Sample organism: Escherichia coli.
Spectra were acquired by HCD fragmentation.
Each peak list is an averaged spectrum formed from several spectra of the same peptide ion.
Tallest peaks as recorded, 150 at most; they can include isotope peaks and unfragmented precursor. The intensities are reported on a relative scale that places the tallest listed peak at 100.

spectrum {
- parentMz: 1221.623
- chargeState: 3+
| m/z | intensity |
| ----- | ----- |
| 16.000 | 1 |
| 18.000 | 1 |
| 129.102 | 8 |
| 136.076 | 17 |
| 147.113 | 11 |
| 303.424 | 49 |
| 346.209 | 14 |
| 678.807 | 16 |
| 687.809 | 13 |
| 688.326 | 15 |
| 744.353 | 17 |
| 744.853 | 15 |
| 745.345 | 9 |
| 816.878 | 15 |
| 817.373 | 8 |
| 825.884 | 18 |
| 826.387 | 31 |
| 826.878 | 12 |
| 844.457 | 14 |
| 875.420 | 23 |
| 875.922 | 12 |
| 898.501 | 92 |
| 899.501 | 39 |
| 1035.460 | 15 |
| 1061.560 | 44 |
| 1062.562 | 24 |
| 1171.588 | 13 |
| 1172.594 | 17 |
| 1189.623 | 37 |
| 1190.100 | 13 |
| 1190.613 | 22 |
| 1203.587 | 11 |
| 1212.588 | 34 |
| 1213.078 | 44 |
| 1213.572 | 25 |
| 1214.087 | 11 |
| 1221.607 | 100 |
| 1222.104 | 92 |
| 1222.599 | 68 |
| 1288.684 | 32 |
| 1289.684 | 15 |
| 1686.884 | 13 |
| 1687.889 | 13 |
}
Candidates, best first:
  EEVM(ox)LTC(cam)RPGNALYVINPSTLVQYPLNDIAQK (strong, 90%)
Share of listed intensity explained: 62%
Protein: Uncharacterized protein YebY (yebY, P64506)
Location: 42-73
Organism: Escherichia coli
Ion assignments:
| m/z | ion |
|---|---|
| 129.102 | y1-H2O |
| 136.076 | imm. Y |
| 147.113 | y1 |
| 346.209 | y3 |
| 678.807 | b12-H2O²⁺ |
| 687.809 | b12²⁺ |
| 744.353 | b13²⁺ |
| 744.853 | b13²⁺ M+1 |
| 745.345 | b13²⁺ M+2 |
| 816.878 | b14-H2O²⁺ |
| 817.373 | b14-H2O²⁺ M+1 |
| 825.884 | b14²⁺ |
| 826.387 | b14²⁺ M+1 |
| 826.878 | b14²⁺ M+2 |
| 875.420 | b15²⁺ |
| 875.922 | b15²⁺ M+1 |
| 898.501 | y8 |
| 899.501 | y8 M+1 |
| 1035.460 | b8 |
| 1061.560 | y9 |
| 1062.562 | y9 M+1 |
| 1172.594 | y10-NH3 |
| 1189.623 | y10 |
| 1190.613 | y10 M+1 |
| 1221.607 | parent³⁺ |
| 1288.684 | y11 |
| 1289.684 | y11 M+1 |